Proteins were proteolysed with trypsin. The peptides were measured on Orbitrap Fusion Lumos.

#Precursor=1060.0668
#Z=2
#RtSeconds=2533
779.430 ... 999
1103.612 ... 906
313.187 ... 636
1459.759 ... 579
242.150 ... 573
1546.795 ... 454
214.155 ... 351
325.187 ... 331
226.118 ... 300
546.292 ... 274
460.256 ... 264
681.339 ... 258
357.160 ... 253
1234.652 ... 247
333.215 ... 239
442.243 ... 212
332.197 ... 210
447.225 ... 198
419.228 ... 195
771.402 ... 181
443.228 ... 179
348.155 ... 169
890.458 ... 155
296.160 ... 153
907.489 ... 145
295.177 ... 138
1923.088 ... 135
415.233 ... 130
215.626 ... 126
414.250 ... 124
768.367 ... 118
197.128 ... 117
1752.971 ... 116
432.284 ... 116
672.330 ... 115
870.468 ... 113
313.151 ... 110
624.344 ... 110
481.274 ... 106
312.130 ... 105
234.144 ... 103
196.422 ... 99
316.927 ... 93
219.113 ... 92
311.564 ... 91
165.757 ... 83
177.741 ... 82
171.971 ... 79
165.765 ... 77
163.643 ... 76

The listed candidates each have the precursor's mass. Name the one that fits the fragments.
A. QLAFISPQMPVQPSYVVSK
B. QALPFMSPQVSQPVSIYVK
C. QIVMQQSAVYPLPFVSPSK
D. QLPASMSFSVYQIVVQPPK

A.

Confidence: confident, 99%
Peak identities:
197.128,int(PV)
214.155,a2
219.113,int(AF)
226.118,int(PQ)
234.144,y2
242.150,b2
295.177,b3-H2O
296.160,b3-NH3
313.151,int(SPQ)
313.187,b3
325.187,int(PVQ)
332.197,int(LAF)
333.215,y3
348.155,int(PSY)
357.160,int(PQM)
419.228,int(AFIS)
432.284,y4
442.243,b4-H2O
443.228,b4-NH3
447.225,int(PSYV)
460.256,b4
546.292,int(PSYVV)
681.339,int(PQMPVQ)
779.430,y7
890.458,y8-NH3
907.489,y8
1103.612,y10
1234.652,y11
1459.759,y13
1546.795,y14